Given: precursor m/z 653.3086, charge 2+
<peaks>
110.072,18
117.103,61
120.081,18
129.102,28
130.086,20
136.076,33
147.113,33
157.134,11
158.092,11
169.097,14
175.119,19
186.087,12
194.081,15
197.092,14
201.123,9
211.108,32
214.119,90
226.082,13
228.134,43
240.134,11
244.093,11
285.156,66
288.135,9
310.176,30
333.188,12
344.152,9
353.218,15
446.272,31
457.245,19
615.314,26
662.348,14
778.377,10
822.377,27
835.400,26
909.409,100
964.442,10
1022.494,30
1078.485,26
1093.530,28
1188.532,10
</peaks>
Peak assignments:
147.113 y1 +K
310.176 y2 +Y
457.245 y3 +F
615.314 y5 +GT
778.377 y6 +Y
835.400 y7 +G
964.442 y8 +E
1078.485 y9 +N
228.134 b2 +VQ
129.102 y1-H2O
130.086 y1-NH3
1188.532 y10-H2O
211.108 b2-NH3
120.081 immonium F
136.076 immonium Y
Top candidate: VQNEGYGTFYK
Estimated confidence: 0.99
Chemical formula: C60H84N14O19
Calculated mass: 1304.6037 Da
Share of listed intensity explained: 36%
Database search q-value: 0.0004
Observed mass: 1304.603 Da

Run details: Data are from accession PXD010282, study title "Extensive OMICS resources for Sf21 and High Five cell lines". Species in the dataset: Spodoptera frugiperda and Trichoplusia ni. Sample details: strain: Sf21; material: cells; extract: tryptic peptides, high pH reversed-phase prefractionated; method: MaxQuant Andromeda peak list, HCD FTMS. The proteins were cleaved with trypsin. These are deconvoluted peaks, so an ion of higher charge, the precursor included, can appear at its 1+ m/z.